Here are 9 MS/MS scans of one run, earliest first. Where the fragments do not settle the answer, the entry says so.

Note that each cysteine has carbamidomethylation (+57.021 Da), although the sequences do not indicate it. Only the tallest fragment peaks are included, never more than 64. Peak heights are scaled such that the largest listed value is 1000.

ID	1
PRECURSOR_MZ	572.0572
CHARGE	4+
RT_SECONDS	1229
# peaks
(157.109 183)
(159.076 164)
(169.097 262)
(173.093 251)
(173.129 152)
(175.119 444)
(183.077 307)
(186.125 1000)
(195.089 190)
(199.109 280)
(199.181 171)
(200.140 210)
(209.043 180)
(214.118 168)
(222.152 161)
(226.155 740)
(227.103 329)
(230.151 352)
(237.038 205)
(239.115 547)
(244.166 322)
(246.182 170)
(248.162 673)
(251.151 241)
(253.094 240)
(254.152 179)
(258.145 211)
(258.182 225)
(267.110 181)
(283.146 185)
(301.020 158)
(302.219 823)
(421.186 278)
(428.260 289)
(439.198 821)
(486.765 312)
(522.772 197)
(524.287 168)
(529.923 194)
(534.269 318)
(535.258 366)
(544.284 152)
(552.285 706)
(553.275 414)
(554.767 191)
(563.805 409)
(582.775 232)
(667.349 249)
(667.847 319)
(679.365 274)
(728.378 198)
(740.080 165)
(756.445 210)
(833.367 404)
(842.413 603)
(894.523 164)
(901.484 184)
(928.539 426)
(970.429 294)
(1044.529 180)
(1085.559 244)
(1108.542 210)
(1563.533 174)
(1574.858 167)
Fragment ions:
* 248.162 = y2
* 679.365 = y7
* 1108.542 = y11
* 554.767 = y11 2+
* 667.349 = y13 2+
* 239.115 = b2
* 439.198 = b4
* 552.285 = b5
* 230.151 = y2-H2O
* 522.772 = y11-CH4SO 2+
* 421.186 = b4-H2O
* 534.269 = b5-H2O
* 524.287 = a5
* 667.847 = y13 2+ isotope
Interpretation: HTEAILGTKPKPM[Oxidation]GQSGSTVTK at M+1 - high
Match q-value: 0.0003 | Protein: Putative succinyl-diaminopimelate desuccinylase (dapE, Q1Q1P1) | Taxon: Kuenenia stuttgartiensis | Stretches of unproven order: H1-T2, E3-A4, L6-K9, P10-K11, P12-Q15, S16-V20, T21-K22

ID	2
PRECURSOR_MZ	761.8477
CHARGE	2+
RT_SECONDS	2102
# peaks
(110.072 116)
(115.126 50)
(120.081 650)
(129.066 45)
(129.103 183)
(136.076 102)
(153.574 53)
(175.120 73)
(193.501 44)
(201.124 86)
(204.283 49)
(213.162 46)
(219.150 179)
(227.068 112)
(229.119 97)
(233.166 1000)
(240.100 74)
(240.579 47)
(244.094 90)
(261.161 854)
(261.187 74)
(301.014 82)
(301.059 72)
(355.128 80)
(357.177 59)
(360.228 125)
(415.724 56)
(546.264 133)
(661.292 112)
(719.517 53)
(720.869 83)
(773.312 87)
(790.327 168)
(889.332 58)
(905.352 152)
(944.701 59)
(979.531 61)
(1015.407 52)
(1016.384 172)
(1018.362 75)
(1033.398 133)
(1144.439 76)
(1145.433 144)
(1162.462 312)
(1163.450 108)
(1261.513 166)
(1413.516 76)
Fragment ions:
* 546.264 = y4
* 661.292 = y5
* 790.327 = y6
* 905.352 = y7
* 1033.398 = y8
* 1162.462 = y9
* 1261.513 = y10
* 261.161 = b2
* 360.228 = b3
* 244.094 = y2-H2O
* 773.312 = y6-NH3
* 1015.407 = y8-H2O
* 1016.384 = y8-NH3
* 1144.439 = y9-H2O
* 1145.433 = y9-NH3
* 233.166 = a2
* 201.124 = VE-CO internal
* 229.119 = VE internal
* 357.177 = VEQ internal
* 120.081 = imm. F
Interpretation: IFVEQDEDRQEN at M+1 - very high
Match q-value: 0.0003 | Protein: Uncharacterized protein (KsCSTR_25420, A0A2C9CLG6) | Taxon: Kuenenia stuttgartiensis | Stretches of unproven order: I1-F2, R9-N12

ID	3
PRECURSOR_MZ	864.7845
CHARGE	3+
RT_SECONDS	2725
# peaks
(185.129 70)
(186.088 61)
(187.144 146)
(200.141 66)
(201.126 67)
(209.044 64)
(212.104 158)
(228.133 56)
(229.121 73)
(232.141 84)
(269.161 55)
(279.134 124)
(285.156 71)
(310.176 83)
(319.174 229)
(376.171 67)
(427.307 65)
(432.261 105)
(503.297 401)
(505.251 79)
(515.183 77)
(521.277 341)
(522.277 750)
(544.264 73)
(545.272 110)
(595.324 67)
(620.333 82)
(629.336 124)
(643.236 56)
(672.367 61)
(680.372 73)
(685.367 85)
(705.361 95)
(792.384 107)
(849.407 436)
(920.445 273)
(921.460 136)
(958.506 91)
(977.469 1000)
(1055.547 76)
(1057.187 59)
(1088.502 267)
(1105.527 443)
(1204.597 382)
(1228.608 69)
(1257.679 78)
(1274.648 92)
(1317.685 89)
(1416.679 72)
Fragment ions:
* 232.141 = y2
* 319.174 = y3
* 432.261 = y4
* 503.297 = y5
* 705.361 = y7
* 792.384 = y8
* 849.407 = y9
* 920.445 = y10
* 977.469 = y11
* 1105.527 = y12
* 1204.597 = y13
* 1317.685 = y14
* 200.141 = b2
* 427.307 = b4
* 1274.648 = b12
* 1088.502 = y12-NH3
* 544.264 = y12-H2O 2+
* 1055.547 = b10-NH3
* 685.367 = b13-H2O 2+
* 185.129 = AI internal
* 186.088 = QG internal
* 201.126 = VT internal
* 228.133 = VQ internal
* 229.121 = ID internal
* 285.156 = VQG internal
Interpretation: AKKVTIDSDNTTIVQGAGSSDAISGR at M+1 - high
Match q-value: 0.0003 | Stretches of unproven order: A1-K2, K3-V4, T5-T12, S20-D21, G25-R26

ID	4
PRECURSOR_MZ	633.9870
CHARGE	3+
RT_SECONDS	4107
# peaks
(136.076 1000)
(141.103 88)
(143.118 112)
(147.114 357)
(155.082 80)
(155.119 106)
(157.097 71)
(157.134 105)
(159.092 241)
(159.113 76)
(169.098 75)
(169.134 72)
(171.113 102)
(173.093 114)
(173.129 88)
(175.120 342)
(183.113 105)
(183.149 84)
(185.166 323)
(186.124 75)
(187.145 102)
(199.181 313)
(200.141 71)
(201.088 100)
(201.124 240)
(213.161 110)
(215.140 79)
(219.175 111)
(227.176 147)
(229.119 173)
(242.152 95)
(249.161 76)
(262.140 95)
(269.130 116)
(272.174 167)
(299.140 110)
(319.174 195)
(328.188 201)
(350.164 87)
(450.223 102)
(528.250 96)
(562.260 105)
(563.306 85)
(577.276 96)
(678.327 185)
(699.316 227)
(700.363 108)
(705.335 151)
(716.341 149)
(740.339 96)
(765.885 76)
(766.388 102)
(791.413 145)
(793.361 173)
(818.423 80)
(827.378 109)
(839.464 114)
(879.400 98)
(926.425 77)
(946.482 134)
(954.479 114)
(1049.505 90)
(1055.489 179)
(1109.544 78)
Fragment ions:
* 175.120 = y1
* 577.276 = y4
* 705.335 = y5
* 818.423 = y6
* 946.482 = y8
* 1109.544 = y9
* 678.327 = b7
* 791.413 = b8
* 954.479 = b9
* 242.152 = GAI internal
* 136.076 = imm. Y
Interpretation: LHSGDPAIYGAIQE[Methyl]QMR - low

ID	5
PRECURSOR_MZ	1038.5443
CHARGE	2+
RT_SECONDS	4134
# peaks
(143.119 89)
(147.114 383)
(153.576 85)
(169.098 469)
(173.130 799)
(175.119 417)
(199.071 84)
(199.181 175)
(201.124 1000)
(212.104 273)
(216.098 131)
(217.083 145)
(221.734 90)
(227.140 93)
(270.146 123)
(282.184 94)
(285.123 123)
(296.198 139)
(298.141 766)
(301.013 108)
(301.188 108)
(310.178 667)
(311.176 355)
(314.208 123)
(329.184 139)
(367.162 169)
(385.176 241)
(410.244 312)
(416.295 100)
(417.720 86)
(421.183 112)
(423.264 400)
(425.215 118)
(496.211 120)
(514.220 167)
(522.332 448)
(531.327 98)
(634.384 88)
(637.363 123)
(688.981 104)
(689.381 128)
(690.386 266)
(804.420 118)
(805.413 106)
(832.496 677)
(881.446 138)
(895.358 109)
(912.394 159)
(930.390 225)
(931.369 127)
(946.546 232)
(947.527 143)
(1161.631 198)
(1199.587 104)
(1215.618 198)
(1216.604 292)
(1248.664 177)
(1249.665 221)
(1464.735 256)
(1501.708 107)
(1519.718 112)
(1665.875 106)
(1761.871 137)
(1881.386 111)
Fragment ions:
* 147.114 = y1
* 310.178 = y2
* 423.264 = y3
* 522.332 = y4
* 832.496 = y7
* 946.546 = y8
* 1161.631 = y10
* 1248.664 = y11
* 1464.735 = y13
* 1761.871 = y16
* 881.446 = y16 2+
* 201.124 = b2
* 314.208 = b3
* 296.198 = b3-H2O
* 173.130 = a2
* 169.098 = PA internal
* 199.071 = ES-H2O internal
* 212.104 = NP internal
* 216.098 = SQ internal
* 217.083 = ES internal
* 282.184 = LPA internal
* 298.141 = PAE internal
* 311.176 = PNV internal
* 385.176 = PAES internal
* 410.244 = PNVV internal
* 425.215 = NPNV internal
* 514.220 = PAESE internal
* 1249.665 = y11 isotope
Interpretation: SILPAESESSQNPNVVIYK at M+1 - very high
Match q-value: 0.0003 | Protein: LysM domain/BON superfamily protein (KsCSTR_05360, Q1Q042) | Taxon: Kuenenia stuttgartiensis | Stretches of unproven order: S1-I2, P4-E6, S7-E8, S10-Q11, P13-V15

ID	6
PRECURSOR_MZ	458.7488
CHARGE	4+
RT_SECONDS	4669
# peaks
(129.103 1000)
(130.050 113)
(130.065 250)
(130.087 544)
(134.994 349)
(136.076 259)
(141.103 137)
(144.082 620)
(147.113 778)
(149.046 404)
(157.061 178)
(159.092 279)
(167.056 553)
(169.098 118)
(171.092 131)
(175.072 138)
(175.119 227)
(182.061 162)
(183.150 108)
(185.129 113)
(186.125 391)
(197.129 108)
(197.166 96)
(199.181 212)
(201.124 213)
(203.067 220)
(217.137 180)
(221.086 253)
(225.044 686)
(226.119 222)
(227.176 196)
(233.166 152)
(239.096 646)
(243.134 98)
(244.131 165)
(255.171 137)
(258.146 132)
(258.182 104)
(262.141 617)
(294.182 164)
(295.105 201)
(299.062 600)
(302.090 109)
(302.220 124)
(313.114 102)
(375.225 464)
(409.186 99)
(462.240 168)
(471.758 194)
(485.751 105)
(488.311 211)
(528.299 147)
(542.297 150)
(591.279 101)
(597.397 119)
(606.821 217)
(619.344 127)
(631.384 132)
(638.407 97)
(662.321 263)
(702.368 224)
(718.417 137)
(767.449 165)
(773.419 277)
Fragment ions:
* 147.113 = y1
* 262.141 = y2
* 375.225 = y3
* 488.311 = y4
* 619.344 = y5
* 203.067 = b2
* 485.751 = b9 2+
* 542.297 = b10 2+
* 606.821 = b11 2+
* 129.103 = y1-H2O
* 130.087 = y1-NH3
* 244.131 = y2-H2O
* 175.072 = a2
Interpretation: SDDKTGRPLLEMILDK at M+1 - very high
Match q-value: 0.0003 | Protein: 6-phosphogluconate dehydrogenase, decarboxylating (gnd, Q1PUZ1) | Taxon: Kuenenia stuttgartiensis | Stretches of unproven order: S1-D2, D3-L9

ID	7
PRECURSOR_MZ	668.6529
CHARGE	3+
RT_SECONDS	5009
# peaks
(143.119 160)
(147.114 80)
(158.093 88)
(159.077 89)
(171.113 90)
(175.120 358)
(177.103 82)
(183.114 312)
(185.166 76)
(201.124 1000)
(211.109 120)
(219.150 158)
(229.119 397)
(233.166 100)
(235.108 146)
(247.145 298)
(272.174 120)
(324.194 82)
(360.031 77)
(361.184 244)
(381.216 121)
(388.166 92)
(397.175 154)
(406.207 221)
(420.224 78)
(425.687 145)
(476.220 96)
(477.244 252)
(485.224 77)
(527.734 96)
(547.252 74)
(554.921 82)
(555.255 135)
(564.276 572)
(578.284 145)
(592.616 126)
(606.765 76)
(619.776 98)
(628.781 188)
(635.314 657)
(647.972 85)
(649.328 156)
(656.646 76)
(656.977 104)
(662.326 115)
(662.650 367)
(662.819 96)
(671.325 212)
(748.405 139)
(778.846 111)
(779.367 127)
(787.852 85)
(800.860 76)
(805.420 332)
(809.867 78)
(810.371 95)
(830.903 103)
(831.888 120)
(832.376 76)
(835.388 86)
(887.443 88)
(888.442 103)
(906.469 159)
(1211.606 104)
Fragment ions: none made
Interpretation: unidentified

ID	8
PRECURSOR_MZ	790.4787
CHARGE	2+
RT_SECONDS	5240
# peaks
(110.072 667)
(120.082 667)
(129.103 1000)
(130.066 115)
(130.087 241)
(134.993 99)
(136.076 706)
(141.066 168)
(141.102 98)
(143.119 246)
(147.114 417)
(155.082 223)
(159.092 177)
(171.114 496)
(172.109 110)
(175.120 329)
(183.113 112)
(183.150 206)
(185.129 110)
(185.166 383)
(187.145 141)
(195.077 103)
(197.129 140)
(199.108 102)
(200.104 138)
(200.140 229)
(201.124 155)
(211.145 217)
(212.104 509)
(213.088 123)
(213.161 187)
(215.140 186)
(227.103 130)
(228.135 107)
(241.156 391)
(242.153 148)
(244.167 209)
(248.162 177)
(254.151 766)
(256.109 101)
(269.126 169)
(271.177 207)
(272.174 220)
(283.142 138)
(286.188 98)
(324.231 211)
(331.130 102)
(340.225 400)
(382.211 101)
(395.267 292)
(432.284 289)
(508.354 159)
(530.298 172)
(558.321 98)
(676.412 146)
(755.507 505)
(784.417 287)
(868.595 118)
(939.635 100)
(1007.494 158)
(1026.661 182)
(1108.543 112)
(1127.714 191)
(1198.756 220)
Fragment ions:
* 147.114 = y1
* 248.162 = y2
* 432.284 = y4
* 755.507 = y7
* 868.595 = y8
* 939.635 = y9
* 1026.661 = y10
* 1127.714 = y11
* 1198.756 = y12
* 171.114 = b2
* 254.151 = b3
* 382.211 = b4
* 129.103 = y1-H2O
* 130.087 = y1-NH3
* 143.119 = a2
* 269.126 = GT[Dehydrated]Q internal
* 283.142 = T[Dehydrated]QA internal
* 324.231 = LPL internal
* 395.267 = ALPL internal
* 508.354 = PLIAL internal
Interpretation: LGT[Dehydrated]QATSALPLIALTK - high
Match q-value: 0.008 | Protein: S-layer protein (KsCSTR_09970, A0A6G7GLF5) | Taxon: Kuenenia stuttgartiensis | Stretches of unproven order: L1-G2, P10-I12, A13-L14

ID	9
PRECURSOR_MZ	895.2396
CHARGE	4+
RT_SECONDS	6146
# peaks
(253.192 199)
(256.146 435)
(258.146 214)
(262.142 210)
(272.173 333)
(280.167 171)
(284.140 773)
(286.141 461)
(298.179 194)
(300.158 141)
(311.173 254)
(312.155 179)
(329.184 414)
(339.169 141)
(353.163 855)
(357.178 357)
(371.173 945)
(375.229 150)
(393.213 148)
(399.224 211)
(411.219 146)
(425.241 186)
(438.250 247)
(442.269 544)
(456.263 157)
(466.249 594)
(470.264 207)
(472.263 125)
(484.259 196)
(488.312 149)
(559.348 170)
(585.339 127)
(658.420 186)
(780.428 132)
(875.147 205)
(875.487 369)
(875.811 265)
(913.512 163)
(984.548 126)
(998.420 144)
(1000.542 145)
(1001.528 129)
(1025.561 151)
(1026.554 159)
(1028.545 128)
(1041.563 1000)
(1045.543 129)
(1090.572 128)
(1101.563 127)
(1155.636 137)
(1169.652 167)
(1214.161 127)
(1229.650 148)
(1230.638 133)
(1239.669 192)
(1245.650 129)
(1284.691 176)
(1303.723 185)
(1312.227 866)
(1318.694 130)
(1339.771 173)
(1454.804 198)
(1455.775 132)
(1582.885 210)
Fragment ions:
* 262.142 = y2
* 375.229 = y3
* 488.312 = y4
* 559.348 = y5
* 658.420 = y6
* 1041.563 = y10
* 1169.652 = y11
* 585.339 = y11 2+
* 1339.771 = y13
* 984.548 = y18 2+
* 1214.161 = y23 2+
* 1312.227 = y25 2+
* 875.147 = y25 3+
* 300.158 = b3
* 357.178 = b4
* 470.264 = b5
* 1303.723 = y25-NH3 2+
* 339.169 = b4-H2O
* 329.184 = a4
* 442.269 = a5
* 280.167 = SIP-H2O internal
* 286.141 = N[Deamidated]GL internal
* 298.179 = SIP internal
* 353.163 = PWS-H2O internal
* 371.173 = PWS internal
* 399.224 = DVAL internal
* 484.259 = LPWS internal
* 875.487 = y25 3+ isotope
Interpretation: LAN[Deamidated]GLPWSIPVTLSASKEEIEGLKPGNDVALIDK at M+2 - high
Protein: Sulfate adenylyltransferase (sat, Q1Q354) | Taxon: Kuenenia stuttgartiensis | Stretches of unproven order: L1-N3, P6-I9, P10-V11, T12-S16, K17-E21, G22-L23, P25-D28, D33-K34

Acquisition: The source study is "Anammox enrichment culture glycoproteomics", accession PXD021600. The study covers Candidatus Kuenenia stuttgartensis and Candidatus Brocadia sapporoensis. Sample details: material: enrichment culture biomass. The peptides result from digestion with trypsin. MS2 spectra: HCD, acquired on Q Exactive.